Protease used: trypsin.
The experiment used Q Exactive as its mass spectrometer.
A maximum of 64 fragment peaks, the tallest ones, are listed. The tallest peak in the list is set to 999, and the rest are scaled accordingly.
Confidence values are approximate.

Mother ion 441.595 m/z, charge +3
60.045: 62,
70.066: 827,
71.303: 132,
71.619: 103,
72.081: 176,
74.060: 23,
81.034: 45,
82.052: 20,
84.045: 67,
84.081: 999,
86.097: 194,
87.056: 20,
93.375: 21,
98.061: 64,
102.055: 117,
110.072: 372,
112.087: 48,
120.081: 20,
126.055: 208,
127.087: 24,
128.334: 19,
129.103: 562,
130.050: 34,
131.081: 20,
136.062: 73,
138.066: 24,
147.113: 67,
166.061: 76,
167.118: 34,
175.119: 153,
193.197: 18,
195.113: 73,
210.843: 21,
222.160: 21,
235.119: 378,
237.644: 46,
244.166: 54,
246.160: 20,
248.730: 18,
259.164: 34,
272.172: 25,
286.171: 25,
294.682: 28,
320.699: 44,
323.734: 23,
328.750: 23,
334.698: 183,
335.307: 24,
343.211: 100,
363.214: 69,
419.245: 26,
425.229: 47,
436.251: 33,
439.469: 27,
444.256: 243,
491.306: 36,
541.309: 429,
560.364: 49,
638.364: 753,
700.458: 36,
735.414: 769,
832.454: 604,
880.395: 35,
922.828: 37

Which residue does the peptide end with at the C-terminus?
The residue is arginine (R).

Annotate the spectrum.
70.066 (Imm-P); 74.060 (Imm-T); 84.081 (Imm-K-NH3); 110.072 (Imm-H); 112.087 (Imm-R-NH3); 129.103 (b2 2+); 167.118 (int PP-CO); 175.119 (y1); 195.113 (int PP); 235.119 (int PH); 237.644 (b4-NH3 2+); 246.160 (b4 2+); 286.171 (b5-NH3 2+); 294.682 (b5 2+); 334.698 (b6-NH3 2+); 343.211 (b6 2+); 363.214 (int KPH); 444.256 (y4); 491.306 (b4); 541.309 (y5); 638.364 (y6); 735.414 (y7); 832.454 (y8)

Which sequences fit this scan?
KKPHPPPPPATR
Certainty: very high

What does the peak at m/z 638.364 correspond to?
What appears at m/z 638.364 is y6, namely the last 6 residues (PPPATR), charge 1+.

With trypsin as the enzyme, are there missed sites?
Cleavage did not occur after K1; the total is 1.

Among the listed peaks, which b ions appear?
b2, b4, b5 and b6.

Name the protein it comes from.
Kinesin-like protein KIF26A (KIF26A, Q9ULI4), residues 320 to 331.